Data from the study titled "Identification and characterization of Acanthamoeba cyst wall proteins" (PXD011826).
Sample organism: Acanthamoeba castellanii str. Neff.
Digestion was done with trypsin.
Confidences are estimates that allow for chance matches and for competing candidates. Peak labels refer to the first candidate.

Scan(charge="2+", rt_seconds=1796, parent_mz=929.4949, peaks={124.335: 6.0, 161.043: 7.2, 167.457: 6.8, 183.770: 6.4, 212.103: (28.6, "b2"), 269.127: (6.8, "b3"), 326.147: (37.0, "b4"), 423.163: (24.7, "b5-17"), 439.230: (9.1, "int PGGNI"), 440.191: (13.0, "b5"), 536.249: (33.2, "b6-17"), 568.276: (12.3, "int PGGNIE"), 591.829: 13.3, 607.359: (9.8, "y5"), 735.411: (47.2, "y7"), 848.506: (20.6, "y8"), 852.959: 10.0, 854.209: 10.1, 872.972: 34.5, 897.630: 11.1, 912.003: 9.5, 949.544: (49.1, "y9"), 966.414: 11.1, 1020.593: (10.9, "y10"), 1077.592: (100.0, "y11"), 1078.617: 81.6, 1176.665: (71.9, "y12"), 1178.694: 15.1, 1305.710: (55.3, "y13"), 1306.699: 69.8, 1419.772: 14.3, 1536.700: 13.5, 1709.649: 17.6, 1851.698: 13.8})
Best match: NPGGNIEVGATLGAGYIVR
Match probability: 99%
Other candidates: nothing close
Chemical formula: C81H132N24O26
Intensity explained: 60%
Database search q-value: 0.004
Observed mass: 1856.975 Da